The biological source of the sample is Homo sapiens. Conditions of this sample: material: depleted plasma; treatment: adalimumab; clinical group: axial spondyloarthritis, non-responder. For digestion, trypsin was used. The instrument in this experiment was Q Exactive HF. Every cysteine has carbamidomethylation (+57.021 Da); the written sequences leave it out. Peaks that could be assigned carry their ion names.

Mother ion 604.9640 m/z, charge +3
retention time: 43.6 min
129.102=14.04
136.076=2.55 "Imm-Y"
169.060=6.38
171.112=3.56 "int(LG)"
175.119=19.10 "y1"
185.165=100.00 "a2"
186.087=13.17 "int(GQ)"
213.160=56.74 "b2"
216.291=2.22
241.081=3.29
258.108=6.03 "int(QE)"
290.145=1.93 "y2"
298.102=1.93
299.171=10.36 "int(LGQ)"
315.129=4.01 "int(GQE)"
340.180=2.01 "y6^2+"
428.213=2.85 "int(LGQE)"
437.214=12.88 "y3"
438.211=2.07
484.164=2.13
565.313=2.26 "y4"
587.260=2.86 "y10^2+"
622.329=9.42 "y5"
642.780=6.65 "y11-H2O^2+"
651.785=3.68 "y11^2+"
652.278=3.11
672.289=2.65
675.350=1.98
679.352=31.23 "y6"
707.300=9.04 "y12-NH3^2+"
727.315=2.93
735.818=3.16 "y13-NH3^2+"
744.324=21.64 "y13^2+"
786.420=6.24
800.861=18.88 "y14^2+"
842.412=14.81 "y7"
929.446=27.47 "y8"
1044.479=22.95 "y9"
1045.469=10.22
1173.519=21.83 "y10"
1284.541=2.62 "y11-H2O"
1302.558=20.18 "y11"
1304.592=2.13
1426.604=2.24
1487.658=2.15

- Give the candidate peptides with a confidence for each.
  IVLGQEQ(+0.98)DSYGGKFDR (high, 98%)

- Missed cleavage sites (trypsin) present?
  1 missed, following K13.

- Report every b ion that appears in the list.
  b2.

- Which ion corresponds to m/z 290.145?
  The m/z 290.145 peak is y2, meaning the last 2 residues (DR), charge 1+.